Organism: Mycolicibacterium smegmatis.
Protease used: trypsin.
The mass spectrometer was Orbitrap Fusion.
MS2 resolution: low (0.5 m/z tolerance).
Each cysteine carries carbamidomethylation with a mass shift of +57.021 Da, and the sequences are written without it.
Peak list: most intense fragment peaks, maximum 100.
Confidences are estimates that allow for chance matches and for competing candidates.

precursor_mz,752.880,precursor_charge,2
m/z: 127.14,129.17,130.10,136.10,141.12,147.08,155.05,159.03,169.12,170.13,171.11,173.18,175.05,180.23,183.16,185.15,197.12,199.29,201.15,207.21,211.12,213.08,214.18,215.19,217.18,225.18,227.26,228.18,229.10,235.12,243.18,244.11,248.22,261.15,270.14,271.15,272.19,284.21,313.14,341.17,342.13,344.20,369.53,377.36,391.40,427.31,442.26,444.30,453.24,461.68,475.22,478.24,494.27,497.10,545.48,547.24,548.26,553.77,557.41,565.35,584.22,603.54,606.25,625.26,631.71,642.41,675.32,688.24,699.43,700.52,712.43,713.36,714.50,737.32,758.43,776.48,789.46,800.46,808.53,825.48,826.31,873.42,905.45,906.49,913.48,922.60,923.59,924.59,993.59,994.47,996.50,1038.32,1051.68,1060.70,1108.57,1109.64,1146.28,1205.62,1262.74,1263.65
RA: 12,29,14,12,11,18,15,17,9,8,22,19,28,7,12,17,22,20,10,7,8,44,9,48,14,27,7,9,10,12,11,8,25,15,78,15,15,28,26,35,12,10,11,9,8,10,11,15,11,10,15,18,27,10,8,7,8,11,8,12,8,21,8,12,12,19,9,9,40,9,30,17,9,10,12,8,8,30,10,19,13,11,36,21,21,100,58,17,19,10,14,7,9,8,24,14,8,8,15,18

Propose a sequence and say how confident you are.
1. ELGPDAPLSFTETK	secure

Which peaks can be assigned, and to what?
147.08: y1 +K | 248.22: y2 +T | 377.36: y3 +E | 478.24: y4 +T | 625.26: y5 +F | 712.43: y6 +S | 825.48: y7 +L | 922.60: y8 +P | 993.59: y9 +A | 1108.57: y10 +D | 1205.62: y11 +P | 603.54: y11²⁺ | 1262.74: y12 +G | 243.18: b2 +EL | 129.17: y1-H2O | 225.18: b2-H2O | 494.27: b5-H2O | 565.35: b6-H2O | 215.19: a2 | 272.19: a3 | 713.36: y6 iso1 | 826.31: y7 iso1 | 923.59: y8 iso1 | 994.47: y9 iso1 | 1109.64: y10 iso1

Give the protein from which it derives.
Aldehyde dehydrogenase (MSMEG_2597, A0QVJ6), residues 432 to 445.

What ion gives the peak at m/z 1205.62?
The annotation at m/z 1205.62 is y11, which stands for the last 11 residues (PDAPLSFTETK), charge 1+.